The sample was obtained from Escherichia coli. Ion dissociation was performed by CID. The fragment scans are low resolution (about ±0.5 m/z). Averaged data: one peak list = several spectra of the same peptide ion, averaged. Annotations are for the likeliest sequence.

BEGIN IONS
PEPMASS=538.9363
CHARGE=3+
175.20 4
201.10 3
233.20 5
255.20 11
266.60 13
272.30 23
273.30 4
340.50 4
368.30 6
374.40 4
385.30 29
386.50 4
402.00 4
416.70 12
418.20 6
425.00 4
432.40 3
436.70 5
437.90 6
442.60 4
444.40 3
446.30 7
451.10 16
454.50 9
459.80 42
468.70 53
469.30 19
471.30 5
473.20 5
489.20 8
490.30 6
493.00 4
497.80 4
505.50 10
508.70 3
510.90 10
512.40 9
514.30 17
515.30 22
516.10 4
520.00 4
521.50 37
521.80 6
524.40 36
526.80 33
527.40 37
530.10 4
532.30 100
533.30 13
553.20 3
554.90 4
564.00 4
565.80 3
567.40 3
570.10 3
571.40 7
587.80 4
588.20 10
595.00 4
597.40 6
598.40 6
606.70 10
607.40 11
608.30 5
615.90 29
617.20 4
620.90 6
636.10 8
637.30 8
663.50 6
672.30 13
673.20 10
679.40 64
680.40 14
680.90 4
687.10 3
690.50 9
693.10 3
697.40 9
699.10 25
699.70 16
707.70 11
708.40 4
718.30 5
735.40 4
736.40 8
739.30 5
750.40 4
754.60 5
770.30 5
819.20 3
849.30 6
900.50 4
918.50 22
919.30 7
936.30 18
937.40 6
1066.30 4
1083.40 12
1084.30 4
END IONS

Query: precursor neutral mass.
The calculation (m/z − 1.00728) × 3 returns 1613.787 Da.

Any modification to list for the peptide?
Yes. Modification entry: oxidation on M7.

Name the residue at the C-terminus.
R (arginine).

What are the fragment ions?
| m/z | ion |
|---|---|
| 175.20 | y1 |
| 201.10 | b2 |
| 255.20 | y2-NH3 |
| 266.60 | y4 2+ |
| 272.30 | y2 |
| 385.30 | y3 |
| 459.80 | b9-H2O 2+ |
| 468.70 | b9 2+ |
| 489.20 | b5 |
| 514.30 | y8 2+ or y4-H2O |
| 515.30 | y4-NH3 |
| 532.30 | y4 |
| 533.30 | y4 M+1 |
| 588.20 | b6 |
| 607.40 | y10 2+ |
| 615.90 | b11 2+ |
| 672.30 | b12 2+ |
| 679.40 | y5 |
| 680.40 | y5 M+1 |
| 707.70 | y12 2+ |
| 735.40 | b7 |
| 849.30 | b8 |
| 936.30 | b9 |
| 937.40 | b9 M+1 |
| 1083.40 | b10 |
| 1084.30 | b10 M+1 |

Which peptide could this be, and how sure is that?
VTSNSVM[+15.9949]NSFFIPR
Probability: 0.99

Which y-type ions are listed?
y1, y2, y3, y4, y5, y10 and y12.